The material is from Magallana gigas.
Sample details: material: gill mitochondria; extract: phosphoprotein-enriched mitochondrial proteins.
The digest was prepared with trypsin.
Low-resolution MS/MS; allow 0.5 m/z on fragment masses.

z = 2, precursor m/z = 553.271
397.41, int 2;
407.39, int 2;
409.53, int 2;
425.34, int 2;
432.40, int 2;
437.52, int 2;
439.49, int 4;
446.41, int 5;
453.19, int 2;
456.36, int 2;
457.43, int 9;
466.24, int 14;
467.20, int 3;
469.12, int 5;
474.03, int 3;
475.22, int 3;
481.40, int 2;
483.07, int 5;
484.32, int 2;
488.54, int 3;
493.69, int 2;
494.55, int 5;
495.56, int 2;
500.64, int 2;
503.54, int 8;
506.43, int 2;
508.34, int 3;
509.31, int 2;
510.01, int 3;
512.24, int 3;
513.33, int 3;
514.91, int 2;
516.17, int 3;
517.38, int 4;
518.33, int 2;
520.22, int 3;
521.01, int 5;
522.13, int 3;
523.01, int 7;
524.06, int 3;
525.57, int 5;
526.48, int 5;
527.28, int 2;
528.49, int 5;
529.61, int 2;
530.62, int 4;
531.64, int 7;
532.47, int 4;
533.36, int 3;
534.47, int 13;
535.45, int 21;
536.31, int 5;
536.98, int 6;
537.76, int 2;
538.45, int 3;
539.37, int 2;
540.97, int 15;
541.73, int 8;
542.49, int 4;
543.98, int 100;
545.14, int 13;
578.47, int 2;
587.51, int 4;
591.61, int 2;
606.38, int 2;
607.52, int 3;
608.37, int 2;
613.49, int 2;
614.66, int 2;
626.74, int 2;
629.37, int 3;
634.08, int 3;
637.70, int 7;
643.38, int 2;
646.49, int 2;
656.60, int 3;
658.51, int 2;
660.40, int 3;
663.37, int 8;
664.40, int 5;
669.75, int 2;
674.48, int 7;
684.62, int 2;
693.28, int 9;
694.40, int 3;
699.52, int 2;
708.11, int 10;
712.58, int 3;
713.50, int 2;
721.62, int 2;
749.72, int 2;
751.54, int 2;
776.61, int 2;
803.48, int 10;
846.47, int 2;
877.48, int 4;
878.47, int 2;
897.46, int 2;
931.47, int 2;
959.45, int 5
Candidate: SSQEEVDAIK (99%)
Formula: C45H76N12O20 | Calculated monoisotopic mass: 1104.5299 Da | Backbone bonds with an ion: 6 of 9 | Precursor neutral mass: 1104.527 Da | Stretches of unproven order: E5-V6, D7-A8
Fragment matches:
mz,ion
446.41,y4
674.48,y6 +EV
803.48,y7 +E
466.24,y8^2 +Q
660.40,b6
846.47,b8 +DA
959.45,b9 +I
457.43,y8-H2O^2
543.98,precursor-H2O^2